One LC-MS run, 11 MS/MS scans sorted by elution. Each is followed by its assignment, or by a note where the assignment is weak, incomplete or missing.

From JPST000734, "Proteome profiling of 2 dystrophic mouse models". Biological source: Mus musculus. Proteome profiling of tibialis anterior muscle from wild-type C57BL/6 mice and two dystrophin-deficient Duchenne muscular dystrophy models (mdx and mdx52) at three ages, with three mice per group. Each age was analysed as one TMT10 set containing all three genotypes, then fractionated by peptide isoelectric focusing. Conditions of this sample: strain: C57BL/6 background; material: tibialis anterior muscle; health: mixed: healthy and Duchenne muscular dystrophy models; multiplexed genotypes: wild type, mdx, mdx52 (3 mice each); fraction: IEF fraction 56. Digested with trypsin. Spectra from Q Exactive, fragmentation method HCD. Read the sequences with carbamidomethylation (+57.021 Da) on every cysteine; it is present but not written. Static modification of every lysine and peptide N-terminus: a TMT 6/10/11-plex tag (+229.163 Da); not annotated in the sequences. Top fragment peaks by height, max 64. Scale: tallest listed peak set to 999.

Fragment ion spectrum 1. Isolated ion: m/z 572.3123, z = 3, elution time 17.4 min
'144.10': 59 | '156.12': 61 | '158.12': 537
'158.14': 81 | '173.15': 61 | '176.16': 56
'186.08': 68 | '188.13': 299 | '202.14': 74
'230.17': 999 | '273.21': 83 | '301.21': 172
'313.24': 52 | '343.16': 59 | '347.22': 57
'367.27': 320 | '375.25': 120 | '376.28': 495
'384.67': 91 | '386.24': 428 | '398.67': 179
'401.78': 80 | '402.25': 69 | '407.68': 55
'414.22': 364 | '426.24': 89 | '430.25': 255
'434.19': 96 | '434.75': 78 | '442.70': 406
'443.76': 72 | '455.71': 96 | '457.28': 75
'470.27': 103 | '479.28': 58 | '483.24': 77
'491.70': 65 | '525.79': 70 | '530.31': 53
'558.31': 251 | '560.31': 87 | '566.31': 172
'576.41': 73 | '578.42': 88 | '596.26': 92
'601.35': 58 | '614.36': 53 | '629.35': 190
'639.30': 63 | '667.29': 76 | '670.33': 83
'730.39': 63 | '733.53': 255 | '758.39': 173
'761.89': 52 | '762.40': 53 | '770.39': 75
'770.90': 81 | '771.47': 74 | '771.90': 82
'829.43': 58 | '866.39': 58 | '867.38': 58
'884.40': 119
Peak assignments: no ion series assigned
Best candidate: unassigned

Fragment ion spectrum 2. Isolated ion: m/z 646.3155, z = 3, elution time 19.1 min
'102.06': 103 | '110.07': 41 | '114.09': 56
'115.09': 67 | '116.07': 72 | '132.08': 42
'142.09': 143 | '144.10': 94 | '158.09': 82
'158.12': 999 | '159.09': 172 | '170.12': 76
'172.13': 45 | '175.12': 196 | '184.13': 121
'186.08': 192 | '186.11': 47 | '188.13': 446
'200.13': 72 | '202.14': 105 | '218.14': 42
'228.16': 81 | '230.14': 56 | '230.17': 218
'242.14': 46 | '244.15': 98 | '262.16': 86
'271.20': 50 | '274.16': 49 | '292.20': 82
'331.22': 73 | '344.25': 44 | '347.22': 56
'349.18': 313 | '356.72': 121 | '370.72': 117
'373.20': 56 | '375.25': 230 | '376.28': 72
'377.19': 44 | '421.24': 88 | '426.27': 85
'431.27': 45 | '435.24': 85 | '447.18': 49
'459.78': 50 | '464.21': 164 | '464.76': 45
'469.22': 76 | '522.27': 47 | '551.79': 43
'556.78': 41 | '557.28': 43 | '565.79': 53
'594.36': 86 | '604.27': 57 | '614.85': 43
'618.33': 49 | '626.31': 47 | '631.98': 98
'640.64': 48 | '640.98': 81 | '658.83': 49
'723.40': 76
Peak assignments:
mz,ion
175.12,y1 +R
349.18,y3 +SS
464.21,y4 +D
370.72,b5²⁺
435.24,b6²⁺ +E
522.27,b8²⁺ +SS
565.79,b9²⁺ +S
658.83,b10²⁺ +W
158.09,y1-NH3
447.18,y4-NH3
426.27,b2-NH3
262.16,b3-NH3²⁺
594.36,b4-NH3
723.40,b5-NH3
556.78,b9-H2O²⁺
102.06,imm. E
159.09,imm. W
230.17,whole tag
557.28,b9-H2O²⁺+i
Best candidate: RGPAEESSSWRDSSR selected as M+1 (good, 90%)
Modifications: only the fixed ones; Protein: Eukaryotic translation initiation factor 3 subunit A (Eif3a, P23116)

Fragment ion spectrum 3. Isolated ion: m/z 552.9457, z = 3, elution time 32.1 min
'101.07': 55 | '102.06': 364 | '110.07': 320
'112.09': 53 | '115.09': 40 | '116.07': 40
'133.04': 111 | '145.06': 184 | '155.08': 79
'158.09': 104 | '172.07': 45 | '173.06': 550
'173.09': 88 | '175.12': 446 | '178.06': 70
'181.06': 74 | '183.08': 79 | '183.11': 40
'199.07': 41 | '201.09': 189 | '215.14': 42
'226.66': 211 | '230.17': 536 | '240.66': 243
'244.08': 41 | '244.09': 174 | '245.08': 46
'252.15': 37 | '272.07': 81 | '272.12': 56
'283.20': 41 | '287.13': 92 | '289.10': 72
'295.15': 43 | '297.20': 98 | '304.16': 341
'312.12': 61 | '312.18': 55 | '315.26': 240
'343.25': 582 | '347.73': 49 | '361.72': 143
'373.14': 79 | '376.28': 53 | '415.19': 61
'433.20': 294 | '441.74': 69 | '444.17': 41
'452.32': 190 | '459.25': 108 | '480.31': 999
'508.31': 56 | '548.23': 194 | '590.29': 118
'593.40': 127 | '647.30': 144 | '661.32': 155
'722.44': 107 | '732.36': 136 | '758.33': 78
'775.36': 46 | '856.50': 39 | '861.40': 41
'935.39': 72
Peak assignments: no ion series assigned
Best candidate: none found

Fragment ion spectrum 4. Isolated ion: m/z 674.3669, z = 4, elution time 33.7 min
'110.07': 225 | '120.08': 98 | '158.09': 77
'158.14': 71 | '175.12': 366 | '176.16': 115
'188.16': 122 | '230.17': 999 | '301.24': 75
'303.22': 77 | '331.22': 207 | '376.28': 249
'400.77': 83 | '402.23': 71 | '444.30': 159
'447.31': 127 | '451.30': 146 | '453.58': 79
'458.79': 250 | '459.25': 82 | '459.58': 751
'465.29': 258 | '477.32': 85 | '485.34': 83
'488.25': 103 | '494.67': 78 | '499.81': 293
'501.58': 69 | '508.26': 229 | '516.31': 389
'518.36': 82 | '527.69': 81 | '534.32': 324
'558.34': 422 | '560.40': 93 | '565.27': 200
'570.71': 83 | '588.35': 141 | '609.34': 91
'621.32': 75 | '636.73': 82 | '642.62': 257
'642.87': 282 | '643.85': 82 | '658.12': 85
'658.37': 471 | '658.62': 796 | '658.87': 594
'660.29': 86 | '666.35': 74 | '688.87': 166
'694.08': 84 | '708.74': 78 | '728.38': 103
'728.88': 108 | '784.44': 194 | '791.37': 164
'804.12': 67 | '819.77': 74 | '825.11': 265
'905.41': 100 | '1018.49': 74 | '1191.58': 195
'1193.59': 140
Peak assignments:
mz,ion
376.28,y1 +K
477.32,y2 +T
508.26,b2 +YD
621.32,b6²⁺
728.38,b8²⁺ +VD
588.35,y3-H2O
658.37,precursor-CH4SO⁴⁺
230.17,whole tag
658.62,precursor-CH4SO⁴⁺+i
658.87,precursor-CH4SO⁴⁺+2i
728.88,b8²⁺+i
Best candidate: YDGKW(kyn)EVDEM(ox)KETK (tentative, 40%)

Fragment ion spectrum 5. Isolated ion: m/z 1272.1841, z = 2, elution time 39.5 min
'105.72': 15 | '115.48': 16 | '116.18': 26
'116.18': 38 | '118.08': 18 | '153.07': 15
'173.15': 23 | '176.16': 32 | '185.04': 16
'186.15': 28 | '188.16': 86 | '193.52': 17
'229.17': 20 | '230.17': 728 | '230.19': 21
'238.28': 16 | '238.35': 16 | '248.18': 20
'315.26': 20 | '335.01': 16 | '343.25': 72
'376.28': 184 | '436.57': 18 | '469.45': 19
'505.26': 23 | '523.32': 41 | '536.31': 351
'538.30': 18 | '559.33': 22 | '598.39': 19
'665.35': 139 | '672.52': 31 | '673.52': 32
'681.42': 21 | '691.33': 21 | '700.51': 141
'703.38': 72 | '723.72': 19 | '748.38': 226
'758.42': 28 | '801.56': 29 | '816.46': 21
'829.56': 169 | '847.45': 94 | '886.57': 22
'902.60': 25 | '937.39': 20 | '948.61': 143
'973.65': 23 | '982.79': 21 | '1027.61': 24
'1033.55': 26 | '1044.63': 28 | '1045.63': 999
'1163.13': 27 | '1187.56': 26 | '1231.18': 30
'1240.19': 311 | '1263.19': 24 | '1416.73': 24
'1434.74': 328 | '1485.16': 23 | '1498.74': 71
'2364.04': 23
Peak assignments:
mz,ion
376.28,y1 +K
536.31,y2 +C
665.35,y3 +E
1498.74,y12
343.25,b1 +L
700.51,b2 +K
829.56,b3 +E
1045.63,b5 +TN(deam)
748.38,y4-CH4SO
847.45,y5-CH4SO
1033.55,y7-CH4SO
1434.74,y12-CH4SO
1027.61,b5-H2O
758.42,b11-H2O²⁺
315.26,a1
672.52,a2
801.56,a3
1240.19,precursor-CH4SO²⁺
1263.19,precursor-H2O²⁺
703.38,int. KETN(deam)
230.17,whole tag
Best candidate: LKETN(deam)GLSGSSVVM(ox)ECK (good, 90%)
Modifications: deamidation on N5 and oxidation on M14; Error: -2.1 ppm; Protein: Titin (Ttn, A2ASS6)

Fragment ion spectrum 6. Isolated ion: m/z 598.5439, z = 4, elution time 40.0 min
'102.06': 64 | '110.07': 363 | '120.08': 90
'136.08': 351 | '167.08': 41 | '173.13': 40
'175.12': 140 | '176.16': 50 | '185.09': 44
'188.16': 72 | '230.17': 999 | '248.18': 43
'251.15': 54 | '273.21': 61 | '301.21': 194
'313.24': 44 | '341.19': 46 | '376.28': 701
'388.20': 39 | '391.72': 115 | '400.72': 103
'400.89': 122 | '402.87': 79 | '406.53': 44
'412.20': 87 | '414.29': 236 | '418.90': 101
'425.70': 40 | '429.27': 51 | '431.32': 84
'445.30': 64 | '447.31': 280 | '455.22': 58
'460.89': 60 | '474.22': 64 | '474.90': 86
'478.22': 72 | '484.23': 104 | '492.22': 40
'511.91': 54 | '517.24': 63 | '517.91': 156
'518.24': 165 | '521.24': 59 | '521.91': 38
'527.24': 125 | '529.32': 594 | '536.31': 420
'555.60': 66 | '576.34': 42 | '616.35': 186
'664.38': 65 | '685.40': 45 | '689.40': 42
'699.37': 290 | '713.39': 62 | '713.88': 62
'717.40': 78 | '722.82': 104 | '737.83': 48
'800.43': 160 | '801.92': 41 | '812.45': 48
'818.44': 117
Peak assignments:
mz,ion
376.28,y1 +K
536.31,y2 +C
699.37,y3 +Y
812.45,y4 +I
737.83,y10²⁺
492.22,y10³⁺
301.21,b1 +A
414.29,b2 +L
529.32,b3 +D
616.35,b4 +S
717.40,b5 +T
818.44,b6 +T
800.43,b6-H2O
273.21,a1
689.40,a5
102.06,imm. E
110.07,imm. H
136.08,imm. Y
230.17,whole tag
Best candidate: ALDSTTVAAHESEIYCK and a calcium ion in place of two protons (+37.947 Da), position not fixed by the fragments (good, 90%)
Protein: Cysteine and glycine-rich protein 3 (Csrp3, P50462)

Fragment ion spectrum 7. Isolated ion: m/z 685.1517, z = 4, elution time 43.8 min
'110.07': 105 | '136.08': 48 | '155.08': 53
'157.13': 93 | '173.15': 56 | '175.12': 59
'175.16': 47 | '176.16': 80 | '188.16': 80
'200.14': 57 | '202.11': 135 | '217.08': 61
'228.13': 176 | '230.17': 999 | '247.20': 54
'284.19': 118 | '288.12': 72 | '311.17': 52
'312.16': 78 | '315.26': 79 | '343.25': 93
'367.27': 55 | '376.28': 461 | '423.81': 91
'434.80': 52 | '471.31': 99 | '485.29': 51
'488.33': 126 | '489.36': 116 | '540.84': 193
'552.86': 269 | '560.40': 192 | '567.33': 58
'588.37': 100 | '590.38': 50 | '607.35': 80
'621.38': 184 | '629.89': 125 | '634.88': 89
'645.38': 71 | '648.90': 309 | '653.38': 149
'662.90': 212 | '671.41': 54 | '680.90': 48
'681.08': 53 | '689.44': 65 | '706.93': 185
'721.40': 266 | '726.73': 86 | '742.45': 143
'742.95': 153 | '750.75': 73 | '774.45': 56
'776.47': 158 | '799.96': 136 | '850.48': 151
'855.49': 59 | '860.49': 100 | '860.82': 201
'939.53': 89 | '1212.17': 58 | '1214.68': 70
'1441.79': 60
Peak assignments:
mz,ion
376.28,y1 +K
489.36,y2 +L
560.40,y3 +A
689.44,y4 +E
776.47,y5 +S
939.53,y6 +Y
648.90,y7²⁺ +K
343.25,b1 +L
607.35,b7²⁺
1441.79,b9 +LD
721.40,b9²⁺
726.73,b13³⁺
315.26,a1
680.90,precursor-NH3⁴⁺
288.12,int. GTE
645.38,int. KGTE
136.08,imm. Y
230.17,whole tag
Best candidate: LKGTED(-h2o)ELDKYSEALK (tentative, 55%) / LKGTE(-h2o)DELDKYSEALK (speculative, 10%) / LKGTEDE(-h2o)LDKYSEALK (speculative, 10%) / LKGT(-h2o)EDELDKYSEALK (speculative, 10%)

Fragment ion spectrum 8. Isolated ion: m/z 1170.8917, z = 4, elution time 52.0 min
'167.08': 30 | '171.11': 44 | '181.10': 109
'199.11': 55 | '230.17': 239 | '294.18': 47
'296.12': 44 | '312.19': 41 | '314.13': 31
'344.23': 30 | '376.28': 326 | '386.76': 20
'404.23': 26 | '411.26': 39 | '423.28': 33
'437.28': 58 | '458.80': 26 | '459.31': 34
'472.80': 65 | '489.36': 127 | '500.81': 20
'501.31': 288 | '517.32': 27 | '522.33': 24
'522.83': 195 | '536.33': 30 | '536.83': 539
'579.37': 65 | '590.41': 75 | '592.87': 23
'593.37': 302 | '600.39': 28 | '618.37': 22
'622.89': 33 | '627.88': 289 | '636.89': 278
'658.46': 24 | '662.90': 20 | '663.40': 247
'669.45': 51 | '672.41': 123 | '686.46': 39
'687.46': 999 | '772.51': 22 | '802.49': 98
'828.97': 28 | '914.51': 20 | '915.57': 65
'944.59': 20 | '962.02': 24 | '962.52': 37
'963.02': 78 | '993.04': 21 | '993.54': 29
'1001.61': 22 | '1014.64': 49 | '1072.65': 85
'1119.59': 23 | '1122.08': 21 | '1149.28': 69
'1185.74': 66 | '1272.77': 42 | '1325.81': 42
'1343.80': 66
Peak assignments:
mz,ion
376.28,y1 +K
489.36,y2 +I
590.41,y3 +T
687.46,y4 +P
344.23,y4²⁺
802.49,y5 +D
915.57,y6 +L
1014.64,y7 +V
1325.81,y10 +PTI
658.46,b2 +AK
772.51,b3 +N
386.76,b3²⁺
437.28,b4²⁺ +T
944.59,b5 +A
472.80,b5²⁺
1001.61,b6 +G
501.31,b6²⁺
1072.65,b7 +A
536.83,b7²⁺
1185.74,b8 +I
593.37,b8²⁺
1272.77,b9 +S
636.89,b9²⁺
1343.80,b10 +A
672.41,b10²⁺
828.97,b13²⁺ +PSE
669.45,y4-H2O
627.88,b9-H2O²⁺
663.40,b10-H2O²⁺
993.04,b17-H2O²⁺
171.11,int. PT-CO
181.10,int. PT-H2O
199.11,int. PT
294.18,int. PTI-H2O
296.12,int. PSE-H2O
312.19,int. PTI
314.13,int. PSE
411.26,int. PTIV
230.17,whole tag
993.54,b17-H2O²⁺+i
Best candidate: AKNTAGAISAPSESTGTIICKDEYEAPTIVLDPTIK selected as M+2 (good, 90%)
Modifications: only the fixed ones; Protein: Titin (Ttn, A2ASS6)

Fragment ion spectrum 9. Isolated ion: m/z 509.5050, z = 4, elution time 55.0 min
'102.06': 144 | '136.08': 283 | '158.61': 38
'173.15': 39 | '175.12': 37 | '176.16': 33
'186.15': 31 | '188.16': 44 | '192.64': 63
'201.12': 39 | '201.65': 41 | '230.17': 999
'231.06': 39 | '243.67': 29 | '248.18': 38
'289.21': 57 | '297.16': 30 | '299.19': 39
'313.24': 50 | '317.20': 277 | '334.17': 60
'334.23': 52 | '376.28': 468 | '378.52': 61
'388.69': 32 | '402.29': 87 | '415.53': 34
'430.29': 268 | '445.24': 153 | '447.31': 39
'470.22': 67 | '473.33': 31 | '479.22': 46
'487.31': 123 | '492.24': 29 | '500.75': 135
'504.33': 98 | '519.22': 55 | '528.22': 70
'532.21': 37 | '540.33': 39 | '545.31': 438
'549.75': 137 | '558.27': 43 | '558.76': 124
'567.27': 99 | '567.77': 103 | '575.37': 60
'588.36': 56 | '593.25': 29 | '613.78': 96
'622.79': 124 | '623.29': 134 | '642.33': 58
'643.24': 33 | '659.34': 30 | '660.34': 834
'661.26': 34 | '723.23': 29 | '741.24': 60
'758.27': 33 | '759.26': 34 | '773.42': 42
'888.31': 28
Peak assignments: no ion series assigned
Best candidate: unidentified

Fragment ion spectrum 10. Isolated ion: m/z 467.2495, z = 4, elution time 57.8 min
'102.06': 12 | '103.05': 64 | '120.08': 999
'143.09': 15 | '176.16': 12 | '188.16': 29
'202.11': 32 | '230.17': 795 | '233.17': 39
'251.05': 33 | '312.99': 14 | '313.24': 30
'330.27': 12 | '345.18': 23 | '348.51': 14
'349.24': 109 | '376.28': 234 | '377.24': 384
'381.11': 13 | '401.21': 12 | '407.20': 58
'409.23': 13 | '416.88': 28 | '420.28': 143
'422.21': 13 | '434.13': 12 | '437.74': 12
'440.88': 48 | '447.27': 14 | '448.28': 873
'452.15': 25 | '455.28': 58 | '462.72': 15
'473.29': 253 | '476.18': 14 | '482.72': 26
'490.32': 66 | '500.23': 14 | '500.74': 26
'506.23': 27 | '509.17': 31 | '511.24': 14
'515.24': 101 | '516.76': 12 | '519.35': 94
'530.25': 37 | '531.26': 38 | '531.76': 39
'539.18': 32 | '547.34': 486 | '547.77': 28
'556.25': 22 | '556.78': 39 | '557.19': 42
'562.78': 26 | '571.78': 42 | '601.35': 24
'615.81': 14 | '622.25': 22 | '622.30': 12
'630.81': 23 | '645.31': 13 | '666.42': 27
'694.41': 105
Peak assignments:
mz,ion
376.28,y1 +K
490.32,y2 +N
422.21,y5²⁺ +VSE(ca)
530.25,y7²⁺ +SE
377.24,b1 +F
448.28,b2 +A
547.34,b3 +V
694.41,b4 +F
473.29,y2-NH3
349.24,a1
420.28,a2
519.35,a3
666.42,a4
102.06,imm. E
120.08,imm. F
230.17,whole tag
Best candidate: FAVFLSEVSENK and a calcium ion in place of two protons (+37.947 Da), position not fixed by the fragments (good, 90%)

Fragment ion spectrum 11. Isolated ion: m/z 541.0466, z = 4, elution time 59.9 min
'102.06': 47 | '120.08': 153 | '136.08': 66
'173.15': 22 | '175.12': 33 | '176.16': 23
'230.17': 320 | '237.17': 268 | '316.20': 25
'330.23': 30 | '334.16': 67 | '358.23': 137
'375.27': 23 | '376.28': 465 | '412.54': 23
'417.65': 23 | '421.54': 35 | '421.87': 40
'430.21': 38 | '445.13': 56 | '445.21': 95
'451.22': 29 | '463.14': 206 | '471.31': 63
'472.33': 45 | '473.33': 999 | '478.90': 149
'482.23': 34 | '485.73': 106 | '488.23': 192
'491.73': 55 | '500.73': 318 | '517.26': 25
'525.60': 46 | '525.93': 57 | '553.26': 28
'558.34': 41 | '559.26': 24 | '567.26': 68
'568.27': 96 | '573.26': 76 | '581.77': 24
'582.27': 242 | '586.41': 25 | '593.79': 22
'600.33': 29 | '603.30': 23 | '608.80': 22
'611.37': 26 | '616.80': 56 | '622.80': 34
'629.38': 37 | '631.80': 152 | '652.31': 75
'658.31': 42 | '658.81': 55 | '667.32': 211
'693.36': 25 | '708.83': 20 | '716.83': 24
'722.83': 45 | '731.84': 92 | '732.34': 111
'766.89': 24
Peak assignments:
mz,ion
376.28,y1 +K
473.33,y2 +P
237.17,y2²⁺
586.41,y3 +L
693.36,y10²⁺
766.89,y11²⁺ +F
358.23,b1 +Q
471.31,b2 +L
558.34,b3 +S
629.38,b4 +A
611.37,b4-H2O
330.23,a1
102.06,imm. E
120.08,imm. F
136.08,imm. Y
230.17,whole tag
Best candidate: QLSAFGEYVAEILPK with a calcium ion in place of two protons (+37.947 Da) (unlocalised) (good, 90%)
Protein: NADH dehydrogenase [ubiquinone] iron-sulfur protein 3, mitochondrial (Ndufs3, Q9DCT2)